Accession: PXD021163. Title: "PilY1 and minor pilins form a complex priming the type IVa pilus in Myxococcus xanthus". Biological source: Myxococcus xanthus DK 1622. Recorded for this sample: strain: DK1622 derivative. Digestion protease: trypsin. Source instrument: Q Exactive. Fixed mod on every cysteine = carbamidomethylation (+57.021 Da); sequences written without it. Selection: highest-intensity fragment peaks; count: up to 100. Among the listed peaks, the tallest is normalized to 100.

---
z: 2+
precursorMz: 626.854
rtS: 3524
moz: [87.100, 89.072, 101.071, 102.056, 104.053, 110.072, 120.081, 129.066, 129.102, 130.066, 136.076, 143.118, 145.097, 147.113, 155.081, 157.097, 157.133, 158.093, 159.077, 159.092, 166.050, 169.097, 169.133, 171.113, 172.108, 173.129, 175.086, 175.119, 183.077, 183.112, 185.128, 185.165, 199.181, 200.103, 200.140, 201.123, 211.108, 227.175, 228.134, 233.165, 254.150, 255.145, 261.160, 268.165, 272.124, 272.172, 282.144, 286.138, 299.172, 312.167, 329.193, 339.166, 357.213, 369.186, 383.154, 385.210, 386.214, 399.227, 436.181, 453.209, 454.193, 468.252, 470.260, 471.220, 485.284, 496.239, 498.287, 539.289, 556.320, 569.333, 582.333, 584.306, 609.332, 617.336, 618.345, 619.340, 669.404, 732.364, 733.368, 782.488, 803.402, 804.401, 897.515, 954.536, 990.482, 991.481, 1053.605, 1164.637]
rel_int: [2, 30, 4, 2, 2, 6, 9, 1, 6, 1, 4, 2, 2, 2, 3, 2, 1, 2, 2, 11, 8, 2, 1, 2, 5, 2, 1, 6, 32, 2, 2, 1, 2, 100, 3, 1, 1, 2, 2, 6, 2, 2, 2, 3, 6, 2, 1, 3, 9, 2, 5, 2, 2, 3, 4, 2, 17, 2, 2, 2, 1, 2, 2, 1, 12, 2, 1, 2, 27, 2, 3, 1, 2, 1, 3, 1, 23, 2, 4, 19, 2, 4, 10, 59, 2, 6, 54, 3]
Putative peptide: AQVGDLLAVGGPR (almost certain)
Mods: none
Formula: C54H93N17O17
Calculated mass: 1251.6935 Da
Share of listed intensity explained: 75%
Protein: Iron-chelator utilization protein (MXAN_3639, Q1D697)
Position in protein: 122-134
Species: Myxococcus xanthus
Precursor neutral mass: 1251.693 Da
Residues whose order the peaks leave open: A1-Q2
Annotated peaks: {"175.119": "y1 +R", "272.172": "y2 +P", "329.193": "y3 +G", "386.214": "y4 +G", "485.284": "y5 +V", "556.320": "y6 +A", "669.404": "y7 +L", "782.488": "y8 +L", "897.515": "y9 +D", "954.536": "y10 +G", "1053.605": "y11 +V", "200.103": "b2 +AQ", "299.172": "b3 +V", "471.220": "b5 +GD", "584.306": "b6 +L", "158.093": "y1-NH3", "255.145": "y2-NH3", "312.167": "y3-NH3", "369.186": "y4-NH3", "468.252": "y5-NH3", "539.289": "y6-NH3", "1164.637": "y12-NH3", "582.333": "y12-H2O²⁺", "183.077": "b2-NH3", "282.144": "b3-NH3", "339.166": "b4-NH3", "453.209": "b5-H2O", "454.193": "b5-NH3", "172.108": "a2", "618.345": "p-NH3²⁺", "129.102": "int VG-CO", "143.118": "int AV-CO", "155.081": "int GP", "157.097": "int VG", "157.133": "int LA-CO", "171.113": "int AV", "185.128": "int LA", "199.181": "int LL-CO", "200.140": "int QV-CO", "227.175": "int LL", "228.134": "int QV", "272.124": "int VGD", "286.138": "int GDL", "385.210": "int VGDL", "399.227": "int GDLL", "101.071": "Q immonium"}